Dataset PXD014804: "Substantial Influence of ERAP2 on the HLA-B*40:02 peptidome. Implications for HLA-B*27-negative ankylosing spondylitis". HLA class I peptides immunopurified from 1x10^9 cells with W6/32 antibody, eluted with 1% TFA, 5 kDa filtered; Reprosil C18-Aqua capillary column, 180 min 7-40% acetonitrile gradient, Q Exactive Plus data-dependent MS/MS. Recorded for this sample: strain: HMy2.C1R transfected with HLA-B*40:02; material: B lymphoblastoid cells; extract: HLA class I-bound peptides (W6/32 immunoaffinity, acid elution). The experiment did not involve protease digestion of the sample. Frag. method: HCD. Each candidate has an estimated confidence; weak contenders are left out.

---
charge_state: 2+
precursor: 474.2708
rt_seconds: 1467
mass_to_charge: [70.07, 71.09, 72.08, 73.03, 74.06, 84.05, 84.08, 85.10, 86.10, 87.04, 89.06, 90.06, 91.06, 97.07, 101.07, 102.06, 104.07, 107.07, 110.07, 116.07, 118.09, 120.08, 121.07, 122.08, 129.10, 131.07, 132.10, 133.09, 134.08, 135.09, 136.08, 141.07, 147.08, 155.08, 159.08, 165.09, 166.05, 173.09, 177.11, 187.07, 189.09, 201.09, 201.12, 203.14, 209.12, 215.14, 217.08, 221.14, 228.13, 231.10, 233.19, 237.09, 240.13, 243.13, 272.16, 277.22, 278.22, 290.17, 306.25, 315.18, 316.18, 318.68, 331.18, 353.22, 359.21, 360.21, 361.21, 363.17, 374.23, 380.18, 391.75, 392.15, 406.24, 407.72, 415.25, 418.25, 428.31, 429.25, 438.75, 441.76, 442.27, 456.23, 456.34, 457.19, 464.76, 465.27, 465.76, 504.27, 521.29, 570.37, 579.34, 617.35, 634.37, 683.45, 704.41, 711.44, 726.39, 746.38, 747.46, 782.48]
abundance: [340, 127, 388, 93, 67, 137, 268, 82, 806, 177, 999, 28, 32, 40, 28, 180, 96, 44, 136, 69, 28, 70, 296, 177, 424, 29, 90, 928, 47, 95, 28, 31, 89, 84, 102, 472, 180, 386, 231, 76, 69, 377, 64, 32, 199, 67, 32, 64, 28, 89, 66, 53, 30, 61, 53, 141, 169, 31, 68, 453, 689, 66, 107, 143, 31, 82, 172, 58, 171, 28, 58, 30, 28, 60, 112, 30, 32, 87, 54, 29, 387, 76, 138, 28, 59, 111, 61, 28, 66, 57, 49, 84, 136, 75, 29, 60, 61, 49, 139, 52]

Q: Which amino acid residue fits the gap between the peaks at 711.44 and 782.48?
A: The two peaks differ by 71.04; this matches alanine (A), residue mass 71.04.

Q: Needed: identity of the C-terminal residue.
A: Methionine, written M.

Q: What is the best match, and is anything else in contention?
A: AEILRKAM[Oxidation]
How sure: confident

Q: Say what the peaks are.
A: 166.05 y1, 237.09 y2, 521.29 y4, 634.37 y5, 747.46 y6, 374.23 y6²⁺, 438.75 y7²⁺, 201.09 b2, 711.44 b6, 782.48 b7, 391.75 b7²⁺, 570.37 y5-CH4SO, 617.35 y5-NH3, 173.09 a2, 683.45 a6, 442.27 parent-CH4SO²⁺, 465.27 parent-H2O²⁺, 465.76 parent-NH3²⁺, 84.05 immonium E-H2O, 84.08 immonium K-NH3, 86.10 immonium L/I, 102.06 immonium E

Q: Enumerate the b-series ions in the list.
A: b2, b6 and b7.

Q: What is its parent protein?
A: Annexin A7 (ANXA7, P20073), residues 191 to 198.